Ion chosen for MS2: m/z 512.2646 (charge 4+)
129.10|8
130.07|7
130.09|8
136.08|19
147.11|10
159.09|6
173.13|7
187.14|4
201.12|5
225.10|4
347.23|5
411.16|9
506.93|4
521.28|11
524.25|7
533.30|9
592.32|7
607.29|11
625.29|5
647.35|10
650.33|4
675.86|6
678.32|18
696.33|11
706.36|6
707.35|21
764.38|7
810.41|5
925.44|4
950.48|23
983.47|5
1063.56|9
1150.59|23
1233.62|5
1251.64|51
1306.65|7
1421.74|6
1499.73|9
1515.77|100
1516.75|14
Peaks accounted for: y1 = 147.11 | y7 = 764.38 | y9 = 950.48 | y10 = 1063.56 | y11 = 1150.59 | y12 = 1251.64 | y13²⁺ = 675.86 | y14 = 1421.74 | b2 = 225.10 | b4 = 411.16 | b5 = 524.25 | b6 = 625.29 | b7 = 696.33 | y1-H2O = 129.10 | y1-NH3 = 130.09 | y12-H2O = 1233.62 | b6-H2O = 607.29 | b7-H2O = 678.32 | int(VT-CO) = 173.13 | int(VT) = 201.12
Hits:
1. SHDALTAVTSLSVDKTSGEK: 99%
Precursor error: +0.8 ppm
Explained intensity: 47%
Taxon: Escherichia coli
Stretches of unproven order: S1-H2, D3-A4, S12-V13, D14-E19

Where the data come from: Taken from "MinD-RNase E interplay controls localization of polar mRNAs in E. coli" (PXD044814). Derived from Escherichia coli. The proteins underwent trypsin digestion. The measurements were made on Q Exactive Plus. Fragments with a clear isotope pattern were recalculated as singly charged ions.